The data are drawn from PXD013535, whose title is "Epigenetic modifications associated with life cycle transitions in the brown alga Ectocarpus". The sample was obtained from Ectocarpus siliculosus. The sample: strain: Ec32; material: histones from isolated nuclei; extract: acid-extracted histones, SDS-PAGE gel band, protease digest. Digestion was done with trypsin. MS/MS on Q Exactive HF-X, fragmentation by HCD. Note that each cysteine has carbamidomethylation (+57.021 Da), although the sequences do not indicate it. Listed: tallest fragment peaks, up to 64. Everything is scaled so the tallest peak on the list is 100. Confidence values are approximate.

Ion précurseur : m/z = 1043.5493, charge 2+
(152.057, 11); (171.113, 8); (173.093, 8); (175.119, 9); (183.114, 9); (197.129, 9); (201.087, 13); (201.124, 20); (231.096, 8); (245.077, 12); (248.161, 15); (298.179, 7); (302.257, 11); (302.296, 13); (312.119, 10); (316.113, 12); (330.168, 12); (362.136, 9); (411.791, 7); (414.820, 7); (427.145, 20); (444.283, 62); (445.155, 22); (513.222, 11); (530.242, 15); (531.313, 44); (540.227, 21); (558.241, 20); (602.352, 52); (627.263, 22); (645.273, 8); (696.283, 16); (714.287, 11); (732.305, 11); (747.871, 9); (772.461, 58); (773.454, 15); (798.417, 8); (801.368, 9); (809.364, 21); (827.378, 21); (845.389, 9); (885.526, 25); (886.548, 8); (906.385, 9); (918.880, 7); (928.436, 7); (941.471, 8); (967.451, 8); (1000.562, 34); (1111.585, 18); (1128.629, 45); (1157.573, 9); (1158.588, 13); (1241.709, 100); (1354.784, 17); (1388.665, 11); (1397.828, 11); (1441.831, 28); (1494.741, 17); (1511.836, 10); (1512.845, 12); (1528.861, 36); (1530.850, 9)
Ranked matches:
* EAEDLSSILQDIGIASPVTK, 0.99
Modified residues: none | Elemental formula: C90H152N22O34 | Theoretical neutral mass: 2085.0841 Da | Bonds covered: 13 of 19 | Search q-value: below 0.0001 | Organism: Ectocarpus siliculosus | Precursor neutral mass: 2085.084 Da | Order not shown by the fragments: E1-A2, E3-D4, D11-I12, G13-I14, P17-V18, T19-K20
Peak labels: 171.11 IG internal; 173.09 a2; 183.11 LS-18 internal; 197.13 PV internal; 201.09 b2; 201.12 LS internal; 245.08 ED internal; 248.16 y2; 298.18 PVT internal; 312.12 b3-18; 316.11 AED internal; 427.15 b4-18; 444.28 y4; 445.16 b4; 530.24 a5; 531.31 y5; 540.23 b5-18; 558.24 b5; 602.35 y6; 627.26 b6-18; 645.27 b6; 714.29 b7-18; 732.31 b7; 772.46 y8; 827.38 b8-18; 845.39 b8; 1000.56 y10; 1128.63 y11; 1241.71 y12; 1354.78 y13; 1441.83 y14; 1511.84 y15-17; 1512.85 y15-17 isotope; 1528.86 y15